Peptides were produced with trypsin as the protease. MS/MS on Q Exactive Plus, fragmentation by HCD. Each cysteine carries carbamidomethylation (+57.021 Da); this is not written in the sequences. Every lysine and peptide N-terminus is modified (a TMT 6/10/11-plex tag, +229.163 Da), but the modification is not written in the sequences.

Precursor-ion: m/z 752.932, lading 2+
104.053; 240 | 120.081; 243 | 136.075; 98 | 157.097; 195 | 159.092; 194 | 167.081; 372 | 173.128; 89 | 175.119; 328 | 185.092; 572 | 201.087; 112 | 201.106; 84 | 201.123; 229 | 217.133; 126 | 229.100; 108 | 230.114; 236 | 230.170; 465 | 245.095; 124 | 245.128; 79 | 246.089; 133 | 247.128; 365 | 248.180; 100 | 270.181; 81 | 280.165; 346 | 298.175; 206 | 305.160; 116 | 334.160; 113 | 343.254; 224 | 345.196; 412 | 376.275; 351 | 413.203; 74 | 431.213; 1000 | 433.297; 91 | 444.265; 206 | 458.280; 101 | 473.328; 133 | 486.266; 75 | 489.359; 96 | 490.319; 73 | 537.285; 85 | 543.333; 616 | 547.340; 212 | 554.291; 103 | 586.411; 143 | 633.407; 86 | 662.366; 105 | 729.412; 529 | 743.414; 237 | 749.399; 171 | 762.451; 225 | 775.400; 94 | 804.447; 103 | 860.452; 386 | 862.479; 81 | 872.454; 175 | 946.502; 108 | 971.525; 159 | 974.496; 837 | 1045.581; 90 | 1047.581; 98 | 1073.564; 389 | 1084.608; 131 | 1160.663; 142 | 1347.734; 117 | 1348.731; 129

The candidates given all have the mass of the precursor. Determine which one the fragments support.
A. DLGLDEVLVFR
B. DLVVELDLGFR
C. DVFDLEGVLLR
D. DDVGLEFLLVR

A - DLGLDEVLVFR.

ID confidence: 99%
Ion assignments:
* 120.081 = immonium F
* 175.119 = y1
* 230.170 = intact tag
* 305.160 = y2-NH3
* 345.196 = b1
* 458.280 = b2
* 633.407 = y5
* 743.414 = b5
* 762.451 = y6
* 860.452 = y7-NH3
* 872.454 = b6
* 971.525 = b7
* 1047.581 = y9
* 1084.608 = b8
* 1160.663 = y10
Further peaks fit a co-eluting peptide: MITAGTVPFPM(ox)LSDGGGK/3 at m/z 751.74, with y1 376.275, y2 433.297, y3 490.319, y4 547.340, y5 662.366, y6 749.399, b6 804.447, y7 862.479